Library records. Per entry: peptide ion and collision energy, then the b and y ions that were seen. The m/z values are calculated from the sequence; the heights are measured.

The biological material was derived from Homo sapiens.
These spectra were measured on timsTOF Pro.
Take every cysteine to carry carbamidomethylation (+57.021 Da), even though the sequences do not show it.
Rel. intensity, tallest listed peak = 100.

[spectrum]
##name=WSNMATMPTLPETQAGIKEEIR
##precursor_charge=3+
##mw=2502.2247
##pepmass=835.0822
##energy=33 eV
# peak_mz, RA [%], assignment
685.87, 100, y12^2
822.33, 96, b7
546.29, 83, y4
1144.63, 64, y10
1115.56, 62, y20^2
957.50, 59, y17^2
288.20, 56, y2
841.46, 52, y15^2
388.16, 45, b3
590.24, 39, b5
1165.06, 39, b21^2
691.29, 38, b6
993.02, 33, y18^2
844.49, 18, y7
1370.73, 7, y12

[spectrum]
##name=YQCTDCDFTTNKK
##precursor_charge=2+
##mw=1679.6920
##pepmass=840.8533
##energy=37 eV
# peak_mz, RA [%], assignment
292.13, 100, b2
943.29, 60, b7
828.27, 59, b6
490.30, 54, y4
668.23, 54, b5
738.41, 42, y6
853.44, 40, y7
591.35, 40, y5
1013.47, 30, y8
1389.58, 23, y11
452.16, 17, b3

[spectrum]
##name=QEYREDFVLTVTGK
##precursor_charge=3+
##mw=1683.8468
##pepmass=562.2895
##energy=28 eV
# peak_mz, RA [%], assignment
505.30, 100, y5
821.34, 93, b6
618.38, 92, y6
309.69, 86, y6^2
204.13, 71, y2
411.17, 70, b6^2
305.18, 63, y3
404.25, 60, y4
717.45, 54, y7
1427.75, 50, y12
359.23, 44, y7^2
741.37, 39, b12^2
968.41, 36, b7
864.52, 27, y8

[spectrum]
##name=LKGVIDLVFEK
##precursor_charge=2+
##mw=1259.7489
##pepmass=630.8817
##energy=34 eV
# peak_mz, RA [%], assignment
423.22, 100, y3
522.29, 93, y4
739.47, 81, b7
635.38, 78, y5
863.49, 72, y7
1019.58, 65, y9
626.39, 46, b6
1147.67, 46, y10
750.40, 30, y6